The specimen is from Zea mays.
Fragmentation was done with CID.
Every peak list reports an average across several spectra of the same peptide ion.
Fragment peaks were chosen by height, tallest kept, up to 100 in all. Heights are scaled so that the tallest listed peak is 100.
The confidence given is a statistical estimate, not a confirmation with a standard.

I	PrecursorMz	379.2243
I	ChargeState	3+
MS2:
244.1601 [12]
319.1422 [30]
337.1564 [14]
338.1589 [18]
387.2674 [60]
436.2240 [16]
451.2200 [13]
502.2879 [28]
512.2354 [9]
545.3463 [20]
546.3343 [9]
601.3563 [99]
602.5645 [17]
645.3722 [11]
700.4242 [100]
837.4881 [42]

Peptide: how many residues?
10 amino acid residues.

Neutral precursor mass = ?
From (m/z − 1.00728) × 3 we get 1134.651 Da.

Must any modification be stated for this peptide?
The answer is no.

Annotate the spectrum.
387.2674 = y3 | 502.2879 = y4 | 601.3563 = y5 | 700.4242 = y6 | 837.4881 = y7 | 436.2240 = b4 | 337.1564 = internal-AQH | 451.2200 = internal-HVVD

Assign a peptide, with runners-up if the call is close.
{"VAQHVVDVLR": 0.99}

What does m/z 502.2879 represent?
The identity of the m/z 502.2879 peak is y4: the last 4 residues (DVLR), charge 1+.

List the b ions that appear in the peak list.
b4.

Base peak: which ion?
The signal at m/z 700.4242 is annotated y6: the last 6 residues (VVDVLR), charge 1+.